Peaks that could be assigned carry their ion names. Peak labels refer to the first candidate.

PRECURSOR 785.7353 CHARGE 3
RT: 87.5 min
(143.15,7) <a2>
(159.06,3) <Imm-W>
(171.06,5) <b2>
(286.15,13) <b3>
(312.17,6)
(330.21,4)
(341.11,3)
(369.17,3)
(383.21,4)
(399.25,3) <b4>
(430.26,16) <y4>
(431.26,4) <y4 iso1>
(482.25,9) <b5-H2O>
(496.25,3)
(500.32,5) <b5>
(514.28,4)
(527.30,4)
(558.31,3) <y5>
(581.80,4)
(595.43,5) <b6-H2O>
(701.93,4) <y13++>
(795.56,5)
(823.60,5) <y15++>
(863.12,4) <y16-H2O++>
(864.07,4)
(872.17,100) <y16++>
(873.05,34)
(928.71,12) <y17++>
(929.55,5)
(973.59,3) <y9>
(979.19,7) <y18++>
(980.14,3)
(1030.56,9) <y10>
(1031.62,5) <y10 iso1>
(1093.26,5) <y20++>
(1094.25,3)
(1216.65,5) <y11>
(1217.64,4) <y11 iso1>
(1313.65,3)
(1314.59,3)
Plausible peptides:
  AVDLTLPGWGEWGGMNLKPSAR (99%)
Explained intensity: 71% | Backbone bonds with an ion: 12 of 21 | Protein match: U3 small nucleolar RNA-associated protein 14 homolog A (Utp14a, Q640M1) | Position in protein: 620-641 | Taxon: Mus musculus | Residues the ladder does not order: A1-V2, G8-W9, G10-E11, G14-L17, P19-R22

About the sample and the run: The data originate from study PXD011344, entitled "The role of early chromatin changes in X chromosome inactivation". The specimen is from Mus musculus. Sample conditions: strain: TX1072 female embryonic stem cell line or derived clone; material: embryonic stem cell nuclear extract; extract: anti-FLAG immunoprecipitation, on-bead digest. The peptides result from digestion with trypsin. Mass spectrometer: Orbitrap Fusion. Fragmentation method: HCD. MS2 resolution: low (0.5 m/z tolerance).